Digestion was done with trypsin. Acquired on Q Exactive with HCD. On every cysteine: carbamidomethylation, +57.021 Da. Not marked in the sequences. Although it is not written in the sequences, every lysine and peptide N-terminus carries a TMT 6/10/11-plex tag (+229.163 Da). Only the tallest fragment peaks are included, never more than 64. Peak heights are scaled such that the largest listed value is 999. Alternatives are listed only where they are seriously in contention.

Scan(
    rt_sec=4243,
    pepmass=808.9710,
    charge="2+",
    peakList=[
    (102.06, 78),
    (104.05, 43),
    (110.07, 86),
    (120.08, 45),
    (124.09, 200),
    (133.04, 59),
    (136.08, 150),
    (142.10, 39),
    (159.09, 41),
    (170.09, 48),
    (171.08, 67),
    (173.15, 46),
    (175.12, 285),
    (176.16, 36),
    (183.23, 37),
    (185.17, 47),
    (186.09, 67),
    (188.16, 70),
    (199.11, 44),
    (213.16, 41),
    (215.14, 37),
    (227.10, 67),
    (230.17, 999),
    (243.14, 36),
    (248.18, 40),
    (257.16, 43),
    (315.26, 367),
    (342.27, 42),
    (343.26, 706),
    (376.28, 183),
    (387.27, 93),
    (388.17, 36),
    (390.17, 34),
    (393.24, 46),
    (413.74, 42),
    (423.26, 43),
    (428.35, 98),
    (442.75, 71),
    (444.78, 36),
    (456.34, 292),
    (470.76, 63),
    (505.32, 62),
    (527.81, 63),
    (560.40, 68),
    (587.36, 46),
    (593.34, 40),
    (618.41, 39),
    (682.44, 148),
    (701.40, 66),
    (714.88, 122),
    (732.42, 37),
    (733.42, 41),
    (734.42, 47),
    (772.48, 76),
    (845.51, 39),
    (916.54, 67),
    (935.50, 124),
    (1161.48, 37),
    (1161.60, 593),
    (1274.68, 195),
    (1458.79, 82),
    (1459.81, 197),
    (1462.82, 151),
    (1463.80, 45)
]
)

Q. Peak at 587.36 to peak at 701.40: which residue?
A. The two peaks differ by 114.04; this matches asparagine (N), residue mass 114.04.

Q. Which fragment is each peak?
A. 175.12: y1; 387.27: y3; 587.36: y5; 701.40: y6; 935.50: y8; 1161.60: y10; 1274.68: y11; 343.26: b1; 456.34: b2; 682.44: b4; 845.51: b5; 916.54: b6; 257.16: y2-NH3; 315.26: a1; 428.35: a2; 185.17: internal IV-CO; 186.09: internal AN; 199.11: internal PE-CO; 213.16: internal IV; 215.14: internal EI-CO; 227.10: internal PE; 243.14: internal EI; 390.17: internal PEY; 102.06: imm. E; 136.08: imm. Y; 230.17: tag ion

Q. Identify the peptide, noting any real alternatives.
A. LLPEYANAEIVR
Confidence: 0.99
Other candidates: -

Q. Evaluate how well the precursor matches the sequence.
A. The m/z calculates to 808.9641, so the error is +8.5 ppm.

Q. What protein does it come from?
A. MYG1 exonuclease (Myg1, Q9JK81, Mus musculus), residues 66 to 77.

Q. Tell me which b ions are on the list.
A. b1, b2, b4, b5 and b6.

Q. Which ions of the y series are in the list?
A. y1, y3, y5, y6, y8, y10 and y11.